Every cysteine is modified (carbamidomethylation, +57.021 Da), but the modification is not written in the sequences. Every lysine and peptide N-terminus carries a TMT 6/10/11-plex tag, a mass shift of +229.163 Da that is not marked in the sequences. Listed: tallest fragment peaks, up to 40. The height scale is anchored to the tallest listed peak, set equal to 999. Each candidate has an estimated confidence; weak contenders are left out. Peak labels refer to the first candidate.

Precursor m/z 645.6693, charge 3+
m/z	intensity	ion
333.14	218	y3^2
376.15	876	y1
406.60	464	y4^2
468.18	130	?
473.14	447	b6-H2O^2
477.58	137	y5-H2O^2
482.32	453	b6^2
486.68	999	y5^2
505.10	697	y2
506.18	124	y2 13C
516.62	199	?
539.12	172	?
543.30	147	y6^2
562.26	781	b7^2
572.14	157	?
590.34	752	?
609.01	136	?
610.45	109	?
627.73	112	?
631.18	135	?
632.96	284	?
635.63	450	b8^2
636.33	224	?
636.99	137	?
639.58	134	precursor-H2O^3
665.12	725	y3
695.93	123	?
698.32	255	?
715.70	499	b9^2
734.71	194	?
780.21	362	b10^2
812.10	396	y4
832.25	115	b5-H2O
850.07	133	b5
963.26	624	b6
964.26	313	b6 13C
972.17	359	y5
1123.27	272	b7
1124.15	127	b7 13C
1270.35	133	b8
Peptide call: LFLCSICFCEK
Assignment confidence: very high
Modifications: only the fixed ones | Matched intensity: 76% | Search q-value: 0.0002 | Source protein: E3 ubiquitin-protein ligase RNF14 (Rnf14, Q9JI90) | Organism: Mus musculus

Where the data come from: The sample comes from Mus musculus. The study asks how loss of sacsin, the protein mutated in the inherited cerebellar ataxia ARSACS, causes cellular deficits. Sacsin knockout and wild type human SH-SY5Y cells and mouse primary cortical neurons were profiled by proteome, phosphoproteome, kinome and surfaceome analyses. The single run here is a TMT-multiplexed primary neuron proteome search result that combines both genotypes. Lysates acetone precipitated, reduced, alkylated, trypsin digested, TMT labelled and mixed, high pH reversed-phase fractionated into 24 concatenated fractions; nanoLC C18 on Orbitrap Fusion Lumos in SPS-MS3 mode. Digestion of the proteins employed trypsin. The method of fragmentation was CID. Fragment masses are of low resolution, good to about 0.5 m/z.